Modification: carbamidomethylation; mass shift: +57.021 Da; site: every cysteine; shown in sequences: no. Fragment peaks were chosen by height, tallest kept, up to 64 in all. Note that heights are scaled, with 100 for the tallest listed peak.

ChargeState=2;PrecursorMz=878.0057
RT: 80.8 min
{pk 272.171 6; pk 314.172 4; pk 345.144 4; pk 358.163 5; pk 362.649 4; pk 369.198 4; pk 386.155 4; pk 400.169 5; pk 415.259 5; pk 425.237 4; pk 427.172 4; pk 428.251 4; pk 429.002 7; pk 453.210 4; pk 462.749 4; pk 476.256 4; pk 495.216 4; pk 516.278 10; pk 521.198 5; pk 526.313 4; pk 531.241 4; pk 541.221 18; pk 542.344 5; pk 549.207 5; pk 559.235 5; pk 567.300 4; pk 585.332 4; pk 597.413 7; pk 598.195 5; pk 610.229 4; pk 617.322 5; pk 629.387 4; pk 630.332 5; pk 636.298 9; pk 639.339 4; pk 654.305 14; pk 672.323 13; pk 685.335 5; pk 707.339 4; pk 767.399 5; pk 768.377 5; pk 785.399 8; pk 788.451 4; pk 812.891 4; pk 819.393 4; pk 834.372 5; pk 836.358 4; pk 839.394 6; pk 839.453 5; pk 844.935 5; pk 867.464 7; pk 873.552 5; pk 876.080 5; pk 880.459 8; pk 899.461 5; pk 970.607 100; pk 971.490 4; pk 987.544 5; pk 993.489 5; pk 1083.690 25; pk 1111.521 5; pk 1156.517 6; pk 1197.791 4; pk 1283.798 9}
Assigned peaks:
m/z 970.607: y8
m/z 1083.690: y9
m/z 541.221: b5-H2O
m/z 654.305: b6-H2O
m/z 672.323: b6
m/z 1283.798: y11
m/z 785.399: b7
m/z 597.413: y5
m/z 559.235: b5
m/z 767.399: b7-H2O
m/z 358.163: b3
m/z 542.344: y9^2
m/z 873.552: y7
m/z 768.377: b7-NH3
m/z 428.251: int(LNSI)
m/z 531.241: a5
Proposed peptide: EDLNSILPYLPLVIR
Match probability: 99%
Modified residues: none
Elemental formula: C82H135N19O23
Theoretical neutral mass: 1753.9978 Da
Error: -0.6 ppm
Bonds covered: 7 of 14
Measured neutral mass: 1753.997 Da
Stretches of unproven order: E1-L3, Y9-L10, P11-R15

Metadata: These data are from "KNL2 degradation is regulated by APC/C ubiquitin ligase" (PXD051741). Species sampled: Arabidopsis thaliana. Sample details: extract: IgG bead affinity purification, in-gel tryptic digest. Cleavage enzyme: trypsin. Acquired on maXis.